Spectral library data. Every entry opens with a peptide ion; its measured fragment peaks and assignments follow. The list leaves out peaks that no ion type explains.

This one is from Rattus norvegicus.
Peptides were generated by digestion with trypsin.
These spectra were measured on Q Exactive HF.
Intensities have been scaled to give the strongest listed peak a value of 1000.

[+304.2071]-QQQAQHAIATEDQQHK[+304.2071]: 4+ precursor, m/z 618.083
110.071 / 1000 <H immonium>
181.108 / 40 <internal-HA-28>
185.129 / 36 <internal-AI>
209.103 / 150 <internal-HA>
244.093 / 59 <internal-DQ>
266.125 / 40 <internal-QH>
294.693 / 342 <y2^2>
305.214 / 157 <whole tag>
322.187 / 59 <internal-HAI>
337.162 / 61 <internal-AQH>
350.210 / 43 <y3-17^2>
408.199 / 33 <internal-AQHA>
414.238 / 133 <y4-17^2>
417.162 / 41 <internal-ATED>
433.273 / 282 <b1>
451.320 / 641 <y1>
480.265 / 68 <y5^2>
504.764 / 76 <b6-17^2>
533.336 / 37 <a2>
540.282 / 67 <b7-17^2>
561.331 / 210 <b2>
586.801 / 38 <y7-17^2>
588.378 / 632 <y2>
632.340 / 41 <b9-17^2>
661.395 / 68 <a3>
678.857 / 37 <y9-17^2>
689.390 / 246 <b3>
691.377 / 68 <b10^2>
698.426 / 32 <y3-18>
699.411 / 96 <y3-17>
714.370 / 37 <y10-17^2>
716.438 / 83 <y3>
732.431 / 34 <a4>
755.901 / 80 <b11^2>
760.426 / 407 <b4>
782.415 / 35 <y11-18^2>
860.491 / 45 <a5>
888.485 / 619 <b5>
890.963 / 44 <y13^2>
932.961 / 32 <b14-17^2>
959.527 / 35 <y5>
997.550 / 165 <a6>
1025.544 / 633 <b6>
1088.568 / 48 <y6>
1096.581 / 763 <b7>
1189.611 / 223 <y7>
1209.666 / 300 <b8>
1243.622 / 86 <y8-17>
1260.650 / 335 <y8>
1280.701 / 224 <b9>
1363.740 / 135 <b10-18>
1373.733 / 333 <y9>
1444.771 / 260 <y10>
1492.777 / 89 <b11-18>
1581.827 / 274 <y11>
1625.821 / 355 <b12>
1692.864 / 58 <y12-17>
1753.876 / 131 <b13>
2469.306 / 309 <precursor>
Reliability: secure, 99%

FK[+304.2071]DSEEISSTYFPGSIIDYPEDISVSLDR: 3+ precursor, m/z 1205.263
120.081 / 105 <F immonium>
136.076 / 111 <Y immonium>
155.081 / 43 <internal-PG>
173.128 / 28 <internal-IS-28>
175.119 / 161 <y1>
201.123 / 40 <internal-IS>
217.082 / 29 <internal-SE>
224.103 / 83 <internal-PGS-18>
237.123 / 28 <y4-17^2>
242.114 / 114 <internal-PGS>
259.093 / 34 <internal-EE>
265.118 / 25 <internal-TY>
305.215 / 37 <whole tag>
342.129 / 51 <internal-PED>
346.125 / 40 <internal-SEE>
355.198 / 121 <internal-PGSI>
461.151 / 44 <internal-DSEE>
468.282 / 40 <internal-PGSII>
490.262 / 158 <y4>
548.337 / 47 <internal-K[+304.2071]D>
580.378 / 98 <b2>
583.309 / 142 <internal-PGSIID>
589.330 / 38 <y5>
676.362 / 197 <y6>
695.405 / 146 <b3>
782.439 / 81 <b4>
789.446 / 371 <y7>
904.473 / 105 <y8>
911.480 / 137 <b5>
1012.520 / 61 <a6>
1022.510 / 66 <b6-18>
1033.517 / 55 <y9>
1040.522 / 558 <b6>
1112.551 / 49 <y10-18>
1125.613 / 108 <a7>
1130.569 / 1000 <y10>
1135.593 / 43 <b7-18>
1153.606 / 429 <b7>
1222.627 / 93 <b8-18>
1240.638 / 266 <b8>
1275.620 / 48 <y11-18>
1293.633 / 799 <y11>
1309.661 / 54 <b9-18>
1327.667 / 70 <b9>
1408.660 / 425 <y12>
1410.706 / 74 <b10-18>
1428.717 / 101 <b10>
1521.743 / 479 <y13>
1563.788 / 51 <a11>
1573.771 / 140 <b11-18>
1591.781 / 160 <b11>
1634.828 / 105 <y14>
1710.858 / 70 <a12>
1720.838 / 26 <b12-18>
1721.855 / 81 <y15>
1738.851 / 217 <b12>
1778.880 / 93 <y16>
1857.922 / 73 <y17-18>
1875.933 / 757 <y17>
2023.002 / 85 <y18>
Reliability: secure, 98%

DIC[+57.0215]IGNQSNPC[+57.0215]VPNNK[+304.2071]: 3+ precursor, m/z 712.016
184.108 / 18 <internal-NP-28>
201.123 / 139 <a2>
202.082 / 12 <internal-SN>
212.103 / 67 <internal-NP>
229.118 / 43 <b2>
230.096 / 55 <internal-PC[+57.0215]-28>
243.109 / 12 <internal-NQ>
246.127 / 40 <internal-IC[+57.0215]-28>
258.091 / 116 <internal-PC[+57.0215]>
274.121 / 30 <internal-IC[+57.0215]>
300.131 / 15 <internal-GNQ>
305.215 / 53 <whole tag>
326.146 / 18 <internal-PNN>
331.144 / 14 <internal-C[+57.0215]IG>
357.159 / 56 <internal-PC[+57.0215]V>
361.154 / 13 <a3>
389.149 / 151 <b3>
445.187 / 16 <internal-C[+57.0215]IGN>
451.320 / 126 <y1>
502.234 / 25 <b4>
548.336 / 17 <y2-17>
559.256 / 13 <b5>
565.363 / 159 <y2>
662.380 / 39 <y3-17>
673.298 / 16 <b6>
679.406 / 169 <y3>
759.432 / 136 <y4-17>
776.459 / 1000 <y4>
784.330 / 23 <b7-17>
801.356 / 46 <b7>
875.527 / 54 <y5>
888.391 / 19 <b8>
984.420 / 11 <b9-18>
985.406 / 22 <b9-17>
1002.430 / 17 <b9>
1115.583 / 12 <y7-17>
1132.611 / 56 <y7>
Reliability: secure, 99%